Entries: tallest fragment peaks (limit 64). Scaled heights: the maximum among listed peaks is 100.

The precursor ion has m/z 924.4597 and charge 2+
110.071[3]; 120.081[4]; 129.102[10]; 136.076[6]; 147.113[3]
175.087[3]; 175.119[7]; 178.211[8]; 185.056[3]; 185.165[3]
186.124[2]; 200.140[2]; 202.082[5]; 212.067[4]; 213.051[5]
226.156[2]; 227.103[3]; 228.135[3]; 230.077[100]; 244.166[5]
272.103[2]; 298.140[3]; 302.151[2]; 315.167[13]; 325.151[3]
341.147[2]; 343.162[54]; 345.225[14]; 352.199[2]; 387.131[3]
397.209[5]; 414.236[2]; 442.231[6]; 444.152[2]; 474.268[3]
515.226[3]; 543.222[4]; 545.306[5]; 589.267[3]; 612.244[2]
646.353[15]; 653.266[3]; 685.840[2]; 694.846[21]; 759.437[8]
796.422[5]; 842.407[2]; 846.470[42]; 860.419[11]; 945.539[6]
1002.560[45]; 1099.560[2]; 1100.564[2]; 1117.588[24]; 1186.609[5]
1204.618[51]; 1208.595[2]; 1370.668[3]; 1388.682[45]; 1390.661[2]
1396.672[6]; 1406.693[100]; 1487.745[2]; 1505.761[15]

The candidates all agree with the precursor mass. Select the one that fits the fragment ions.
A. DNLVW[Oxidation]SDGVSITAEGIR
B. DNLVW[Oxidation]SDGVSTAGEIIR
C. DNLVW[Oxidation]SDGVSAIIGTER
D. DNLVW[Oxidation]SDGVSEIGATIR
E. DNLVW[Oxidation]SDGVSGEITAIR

A fits best. b and y ion matches: 16 for A, 12 for B, 12 for C, 13 for D and 13 for E.

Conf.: confident
Assigned peaks: 175.119 is y1, 345.225 is y3, 474.268 is y4, 545.306 is y5, 646.353 is y6, 759.437 is y7, 846.470 is y8, 945.539 is y9, 1002.560 is y10, 1117.588 is y11, 1204.618 is y12, 1406.693 is y13, 1505.761 is y14, 230.077 is b2, 343.162 is b3, 442.231 is b4, 1100.564 is y11-NH3, 1186.609 is y12-H2O, 1388.682 is y13-H2O, 694.846 is y13-H2O++, 1487.745 is y14-H2O, 212.067 is b2-H2O, 213.051 is b2-NH3, 325.151 is b3-H2O, 202.082 is a2, 315.167 is a3, 414.236 is a4, 200.140 is internal NL-CO, 228.135 is internal NL, 302.151 is internal VW[Oxidation]